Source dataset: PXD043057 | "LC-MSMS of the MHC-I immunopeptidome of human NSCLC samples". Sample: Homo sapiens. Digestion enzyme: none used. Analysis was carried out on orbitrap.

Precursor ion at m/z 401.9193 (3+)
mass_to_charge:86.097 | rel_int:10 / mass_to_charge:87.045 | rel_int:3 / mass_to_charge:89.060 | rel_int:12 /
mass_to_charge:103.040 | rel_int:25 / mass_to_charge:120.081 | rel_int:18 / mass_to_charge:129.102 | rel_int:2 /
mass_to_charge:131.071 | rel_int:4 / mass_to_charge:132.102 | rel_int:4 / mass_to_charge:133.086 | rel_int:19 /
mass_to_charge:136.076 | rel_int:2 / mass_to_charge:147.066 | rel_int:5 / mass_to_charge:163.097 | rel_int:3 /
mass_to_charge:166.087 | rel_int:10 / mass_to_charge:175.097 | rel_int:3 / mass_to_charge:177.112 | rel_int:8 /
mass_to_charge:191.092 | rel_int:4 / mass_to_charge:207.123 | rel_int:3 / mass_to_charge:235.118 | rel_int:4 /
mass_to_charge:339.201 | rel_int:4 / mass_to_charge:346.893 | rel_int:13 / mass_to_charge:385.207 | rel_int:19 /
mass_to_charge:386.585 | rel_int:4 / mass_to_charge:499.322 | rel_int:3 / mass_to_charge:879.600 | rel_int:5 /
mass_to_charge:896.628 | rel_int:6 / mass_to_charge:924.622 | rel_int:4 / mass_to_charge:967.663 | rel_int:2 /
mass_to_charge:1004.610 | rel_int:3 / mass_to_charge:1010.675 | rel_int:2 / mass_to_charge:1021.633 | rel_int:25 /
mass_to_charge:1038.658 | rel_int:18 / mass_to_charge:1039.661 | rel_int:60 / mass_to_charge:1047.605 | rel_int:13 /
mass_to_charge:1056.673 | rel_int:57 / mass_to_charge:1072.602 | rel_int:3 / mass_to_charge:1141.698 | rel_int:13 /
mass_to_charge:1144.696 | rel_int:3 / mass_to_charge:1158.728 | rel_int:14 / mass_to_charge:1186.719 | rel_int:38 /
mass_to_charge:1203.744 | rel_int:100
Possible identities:
- RRLRKTLNF (90%)
Modifications: none
Chemical formula: C53H94N20O12
Theoretical neutral mass: 1202.7360 Da
Matched intensity: 35%
Bonds covered: 2 of 8
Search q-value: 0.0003
Organism: Homo sapiens
Interpreted peaks: prec at 1203.744; b8-NH3 at 1021.633; b8 at 1038.658; immonium F at 120.081; immonium L/I at 86.097; y1 at 166.087; a7 at 896.628; b7 at 924.622; a8 at 1010.675